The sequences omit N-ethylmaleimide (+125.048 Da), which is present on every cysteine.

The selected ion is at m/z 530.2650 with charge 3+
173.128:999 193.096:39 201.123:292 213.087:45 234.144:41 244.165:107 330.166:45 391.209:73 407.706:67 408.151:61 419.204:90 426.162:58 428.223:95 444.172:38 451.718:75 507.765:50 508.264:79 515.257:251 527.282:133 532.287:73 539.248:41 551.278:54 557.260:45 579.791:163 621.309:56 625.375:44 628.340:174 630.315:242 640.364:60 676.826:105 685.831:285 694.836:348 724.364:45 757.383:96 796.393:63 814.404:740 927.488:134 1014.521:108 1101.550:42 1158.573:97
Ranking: {"SLETGSSIGEISGHSK": "99%"}
Formula: C65H109N19O27 | Calculated monoisotopic mass: 1587.7740 Da | Mass error: -0.5 ppm | Share of listed intensity explained: 79% | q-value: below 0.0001 | Precursor neutral mass: 1587.773 Da | Peptide ends: one end was not made by the enzyme | Stretches of unproven order: S1-L2, G13-H14, S15-K16
Peak labels: 173.128 is a2; 814.404 is y8; 694.836 is y14++; 201.123 is b2; 685.831 is y14-H2O++; 515.257 is y5; 630.315 is y13++; 628.340 is y6; 579.791 is y12++; 927.488 is y9; 1014.521 is y10; 1158.573 is y12; 757.383 is y7; 428.223 is y4; 407.706 is y8++; 796.393 is y8-H2O; 621.309 is y13-H2O++; 551.278 is y11++; 507.765 is y10++; 330.166 is b3; 557.260 is b6-H2O; 1101.550 is y11; 234.144 is y2

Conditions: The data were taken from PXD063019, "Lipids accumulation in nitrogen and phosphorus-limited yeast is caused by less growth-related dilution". Species in the dataset: Yarrowia lipolytica and Rhodotorula toruloides. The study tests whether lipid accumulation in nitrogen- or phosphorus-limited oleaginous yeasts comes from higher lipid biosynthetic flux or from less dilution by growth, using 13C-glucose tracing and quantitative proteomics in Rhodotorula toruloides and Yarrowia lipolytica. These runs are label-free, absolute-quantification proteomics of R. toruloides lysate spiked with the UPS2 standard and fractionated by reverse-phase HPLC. Sample conditions: strain: IFO0880; material: cells; method: label-free data-dependent acquisition, Orbitrap Fusion Lumos. Proteins were digested with trypsin. Method used for fragmentation: HCD.